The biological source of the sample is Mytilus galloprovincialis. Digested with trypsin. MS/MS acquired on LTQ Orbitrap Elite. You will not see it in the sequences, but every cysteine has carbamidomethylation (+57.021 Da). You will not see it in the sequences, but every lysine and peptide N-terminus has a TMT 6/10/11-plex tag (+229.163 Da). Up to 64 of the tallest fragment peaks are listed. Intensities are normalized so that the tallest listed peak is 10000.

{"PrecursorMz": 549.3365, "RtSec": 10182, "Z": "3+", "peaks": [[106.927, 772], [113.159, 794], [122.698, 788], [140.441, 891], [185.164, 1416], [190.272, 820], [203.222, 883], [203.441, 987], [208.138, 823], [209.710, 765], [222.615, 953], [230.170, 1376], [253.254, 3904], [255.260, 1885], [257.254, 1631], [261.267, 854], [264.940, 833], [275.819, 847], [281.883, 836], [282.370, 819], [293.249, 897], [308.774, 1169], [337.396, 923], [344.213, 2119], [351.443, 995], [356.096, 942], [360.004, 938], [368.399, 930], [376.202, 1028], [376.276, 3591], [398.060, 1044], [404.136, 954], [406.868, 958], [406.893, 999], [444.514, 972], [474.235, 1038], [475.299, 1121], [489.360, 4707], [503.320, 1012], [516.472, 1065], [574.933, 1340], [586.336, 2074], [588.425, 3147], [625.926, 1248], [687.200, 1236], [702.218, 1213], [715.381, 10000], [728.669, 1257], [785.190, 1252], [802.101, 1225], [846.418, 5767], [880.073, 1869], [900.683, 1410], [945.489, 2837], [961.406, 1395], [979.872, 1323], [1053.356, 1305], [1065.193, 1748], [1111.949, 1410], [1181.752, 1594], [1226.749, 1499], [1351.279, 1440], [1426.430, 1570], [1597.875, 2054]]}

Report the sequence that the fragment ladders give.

The uncharged mass of the precursor at m/z 549.3365 (3+) is 1644.988 Da.

Here is the y series, read from the C-terminus and starting from water plus a proton (19.018):
y1 376.276: +357.258 = K(+229.16)
y2 489.360: +113.084 = L/I
y3 588.425: +99.065 = V
Subtract the last y ion from the whole peptide (MH+): 1057.57 = a gap, left open

b ladder as read from the N-terminus, with a proton (1.007) as the base:
b1 344.213: +343.206 = N with the terminal +229.16
b3 586.336: +242.123 = a gap consistent with E + L/I
b4 715.381: +129.045 = E
b5 846.418: +131.037 = M
b6 945.489: +99.071 = V

Between the cleavages of b 945.489 and y 588.425, by the precursor mass: 113.09 = L/I

That gives N[242.123 Da]EMVLVLK; these steps do not settle the rest. L = Leu or Ile.

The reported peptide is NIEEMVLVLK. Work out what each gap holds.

Gap 242.123 -> IE (242.127)
The whole peptide comes to 1644.989 Da, against 1644.988 measured.

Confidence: 99%
Explained peaks: 230.17 tag ion, 344.21 b1, 376.28 y1, 489.36 y2, 586.34 b3, 588.43 y3, 715.38 b4, 846.42 b5, 945.49 b6